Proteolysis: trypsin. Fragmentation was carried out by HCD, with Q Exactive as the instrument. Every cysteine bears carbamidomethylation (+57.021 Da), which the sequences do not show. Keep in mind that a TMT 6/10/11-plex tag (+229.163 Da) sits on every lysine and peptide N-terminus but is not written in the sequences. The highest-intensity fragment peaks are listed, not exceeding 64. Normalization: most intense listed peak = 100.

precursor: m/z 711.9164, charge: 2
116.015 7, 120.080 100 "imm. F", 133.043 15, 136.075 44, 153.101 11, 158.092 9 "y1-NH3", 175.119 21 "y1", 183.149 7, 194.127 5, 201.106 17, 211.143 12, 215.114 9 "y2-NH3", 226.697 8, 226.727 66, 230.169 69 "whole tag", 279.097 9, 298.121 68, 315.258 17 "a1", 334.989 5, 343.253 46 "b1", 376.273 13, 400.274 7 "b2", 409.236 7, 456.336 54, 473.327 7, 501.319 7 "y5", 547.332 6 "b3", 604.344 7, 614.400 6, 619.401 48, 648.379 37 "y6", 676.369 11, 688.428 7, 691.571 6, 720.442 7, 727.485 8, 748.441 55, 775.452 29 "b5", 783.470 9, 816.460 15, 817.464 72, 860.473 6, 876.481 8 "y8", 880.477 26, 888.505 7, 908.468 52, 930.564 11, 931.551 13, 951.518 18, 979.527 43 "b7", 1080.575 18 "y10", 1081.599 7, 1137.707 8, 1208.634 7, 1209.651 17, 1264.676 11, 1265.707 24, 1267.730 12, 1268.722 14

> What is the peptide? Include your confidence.
IGFLDFGIVGR (prob. 99%)

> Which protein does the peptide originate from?
Uncharacterized aarF domain-containing protein kinase At5g05200, chloroplastic (At5g05200, Q9ASX5), residues 376 to 386; number of other genes with the same peptide: 2.

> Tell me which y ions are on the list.
y1, y5, y6, y8 and y10.

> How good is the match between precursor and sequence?
The expected m/z is 711.9190, making the error -3.6 ppm.

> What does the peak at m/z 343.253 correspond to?
Identity of m/z 343.253: b1 - the first residue (I), charge 1+.